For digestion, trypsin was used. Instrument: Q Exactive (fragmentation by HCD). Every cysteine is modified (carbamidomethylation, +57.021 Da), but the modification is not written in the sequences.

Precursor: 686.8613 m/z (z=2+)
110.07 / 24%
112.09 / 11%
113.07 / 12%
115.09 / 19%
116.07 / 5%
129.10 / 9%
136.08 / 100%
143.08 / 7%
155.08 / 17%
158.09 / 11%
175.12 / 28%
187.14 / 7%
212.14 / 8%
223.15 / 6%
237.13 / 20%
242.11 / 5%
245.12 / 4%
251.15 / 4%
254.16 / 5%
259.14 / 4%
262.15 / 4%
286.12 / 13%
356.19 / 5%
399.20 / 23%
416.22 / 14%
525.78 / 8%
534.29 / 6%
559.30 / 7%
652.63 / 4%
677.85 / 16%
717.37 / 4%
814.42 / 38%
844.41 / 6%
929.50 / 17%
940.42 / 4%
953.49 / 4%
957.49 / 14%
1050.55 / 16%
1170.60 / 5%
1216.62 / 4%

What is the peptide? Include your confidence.
AAYPRPGMLPGSR - almost certain

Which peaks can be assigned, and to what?
imm(R-NH3) = 112.09; a2 = 115.09; imm(Y) = 136.08; b2 = 143.08; internal PG = 155.08; y1-NH3 = 158.09; y1 = 175.12; internal PGS = 242.11; y2-NH3 = 245.12; internal PR = 254.16; y2 = 262.15; internal PGM = 286.12; y4-NH3 = 399.20; y4 = 416.22; y10-NH3++ = 525.78; y10++ = 534.29; b5 = 559.30; precursor-H2O++ = 677.85; y7 = 717.37; y8 = 814.42; b8 = 844.41; a9 = 929.50; y9-NH3 = 953.49; b9 = 957.49; y10-NH3 = 1050.55

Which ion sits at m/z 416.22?
The ion observed at m/z 416.22 is y4. It represents the last 4 residues (PGSR), charge 1+.

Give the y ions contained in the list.
y1, y2, y4, y7, y8 and y10.

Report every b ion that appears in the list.
b2, b5, b8 and b9.

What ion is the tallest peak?
m/z 136.08 is imm(Y): the immonium ion of tyrosine.